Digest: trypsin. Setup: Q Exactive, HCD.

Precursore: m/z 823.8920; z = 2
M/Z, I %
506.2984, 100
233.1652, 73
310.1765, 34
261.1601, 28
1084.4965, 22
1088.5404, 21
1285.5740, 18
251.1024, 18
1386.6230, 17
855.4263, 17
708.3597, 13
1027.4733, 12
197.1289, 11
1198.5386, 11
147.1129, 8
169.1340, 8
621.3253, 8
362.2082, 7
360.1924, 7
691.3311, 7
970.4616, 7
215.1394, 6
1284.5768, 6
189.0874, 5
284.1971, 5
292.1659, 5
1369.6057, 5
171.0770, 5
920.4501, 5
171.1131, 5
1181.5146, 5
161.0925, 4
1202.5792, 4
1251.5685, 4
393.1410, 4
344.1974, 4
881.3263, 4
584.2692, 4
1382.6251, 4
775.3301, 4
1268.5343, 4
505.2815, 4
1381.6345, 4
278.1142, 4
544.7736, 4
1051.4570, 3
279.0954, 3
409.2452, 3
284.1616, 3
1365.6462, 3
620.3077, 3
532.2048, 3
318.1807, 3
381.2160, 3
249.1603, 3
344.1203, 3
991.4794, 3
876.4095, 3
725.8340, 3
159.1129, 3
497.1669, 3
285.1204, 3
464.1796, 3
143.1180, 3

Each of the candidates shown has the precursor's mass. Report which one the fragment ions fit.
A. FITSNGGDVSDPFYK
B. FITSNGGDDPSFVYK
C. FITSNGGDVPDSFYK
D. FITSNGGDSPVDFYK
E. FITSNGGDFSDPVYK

E
Matched ions (b and y): 12 for A, 13 for B, 12 for C, 12 for D and 16 for E.

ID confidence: firm
Peak identities: 147.1129 (y1), 161.0925 (int TS-CO), 169.1340 (int PV-CO), 171.0770 (int TS-H2O), 189.0874 (int TS), 197.1289 (int PV), 215.1394 (int IT), 233.1652 (a2), 261.1601 (b2), 292.1659 (y2-H2O), 310.1765 (y2), 344.1203 (int NGGD), 344.1974 (b3-H2O), 360.1924 (int PVY), 362.2082 (b3), 409.2452 (y3), 506.2984 (y4), 620.3077 (b6), 621.3253 (y5), 691.3311 (y6-NH3), 708.3597 (y6), 775.3301 (b8-NH3), 855.4263 (y7), 970.4616 (y8), 1027.4733 (y9), 1084.4965 (y10), 1181.5146 (y11-NH3), 1198.5386 (y11), 1268.5343 (y12-NH3), 1285.5740 (y12), 1386.6230 (y13)